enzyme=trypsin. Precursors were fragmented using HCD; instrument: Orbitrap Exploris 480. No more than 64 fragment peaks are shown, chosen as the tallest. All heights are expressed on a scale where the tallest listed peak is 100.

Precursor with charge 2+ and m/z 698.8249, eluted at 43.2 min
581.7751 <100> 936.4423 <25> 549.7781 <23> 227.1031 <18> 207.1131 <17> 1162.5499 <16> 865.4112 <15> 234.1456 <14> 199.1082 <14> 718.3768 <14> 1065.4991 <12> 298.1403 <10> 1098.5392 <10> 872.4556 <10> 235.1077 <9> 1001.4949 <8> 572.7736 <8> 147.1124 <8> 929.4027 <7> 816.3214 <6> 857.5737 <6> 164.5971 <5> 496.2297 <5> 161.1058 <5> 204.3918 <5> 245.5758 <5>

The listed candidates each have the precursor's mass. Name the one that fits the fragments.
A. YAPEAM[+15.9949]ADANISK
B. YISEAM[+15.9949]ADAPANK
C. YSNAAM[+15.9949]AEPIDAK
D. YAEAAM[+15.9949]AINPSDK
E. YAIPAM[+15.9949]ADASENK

The answer is A, YAPEAM[+15.9949]ADANISK. Matched ions (b and y): 9 for A, 1 for B, 1 for C, 4 for D and 4 for E.

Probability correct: 99%
Identified fragments:
y1 147.1124
y2 234.1456
y7 718.3768
y8 865.4112
y9 936.4423
y10 1065.4991
y11 1162.5499
y11^2 581.7751
b2 235.1077
y9-CH4SO 872.4556
y10-CH4SO 1001.4949
y11-CH4SO 1098.5392
y11-CH4SO^2 549.7781
y11-H2O^2 572.7736
a2 207.1131
int(PE-CO) 199.1082
int(PE) 227.1031
int(APE) 298.1403